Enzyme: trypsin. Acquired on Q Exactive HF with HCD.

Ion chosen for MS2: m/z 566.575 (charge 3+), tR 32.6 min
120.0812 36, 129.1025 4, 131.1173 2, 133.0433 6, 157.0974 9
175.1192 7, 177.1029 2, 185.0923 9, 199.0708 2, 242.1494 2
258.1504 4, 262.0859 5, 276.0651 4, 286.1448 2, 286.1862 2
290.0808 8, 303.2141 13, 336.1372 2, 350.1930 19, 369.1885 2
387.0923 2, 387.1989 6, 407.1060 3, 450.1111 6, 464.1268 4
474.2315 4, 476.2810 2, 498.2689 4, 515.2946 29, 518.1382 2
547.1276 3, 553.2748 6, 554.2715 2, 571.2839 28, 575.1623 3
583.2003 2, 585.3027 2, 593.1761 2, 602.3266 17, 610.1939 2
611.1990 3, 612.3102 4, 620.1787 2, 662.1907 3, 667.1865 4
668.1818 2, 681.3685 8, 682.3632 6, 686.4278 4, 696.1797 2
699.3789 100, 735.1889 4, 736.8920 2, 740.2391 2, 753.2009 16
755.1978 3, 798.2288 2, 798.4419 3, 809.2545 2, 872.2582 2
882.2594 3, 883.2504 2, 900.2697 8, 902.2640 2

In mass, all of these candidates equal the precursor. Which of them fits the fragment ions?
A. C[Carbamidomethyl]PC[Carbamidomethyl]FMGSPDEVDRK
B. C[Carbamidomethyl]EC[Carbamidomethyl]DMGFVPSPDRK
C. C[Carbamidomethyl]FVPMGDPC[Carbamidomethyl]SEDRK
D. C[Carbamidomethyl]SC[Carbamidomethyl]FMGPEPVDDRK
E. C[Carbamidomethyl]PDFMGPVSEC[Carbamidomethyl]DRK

Option B, C[Carbamidomethyl]EC[Carbamidomethyl]DMGFVPSPDRK.

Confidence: 99%
Fragment assignments: y2+ = 303.2141, y4+ = 515.2946, y4++ = 258.1504, y5+ = 602.3266, y6+ = 699.3789, y6++ = 350.1930, y7+ = 798.4419, b2+ = 290.0808, b3+ = 450.1111, b5+ = 696.1797, b6+ = 753.2009, b7+ = 900.2697, y1-H2O+ = 129.1025, y2-NH3+ = 286.1862, y4-NH3+ = 498.2689, y5-NH3+ = 585.3027, y6-H2O+ = 681.3685, b4-H2O+ = 547.1276, b6-H2O+ = 735.1889, b7-H2O+ = 882.2594, a1+ = 133.0433, a2+ = 262.0859, a5+ = 668.1818, int PS-CO = 157.0974, int PS = 185.0923, int C[Carbamidomethyl]D = 276.0651, int MGF = 336.1372, int PDR = 369.1885, int C[Carbamidomethyl]DM = 407.1060, int C[Carbamidomethyl]DMG = 464.1268, int PSPDR = 553.2748, immonium F = 120.0812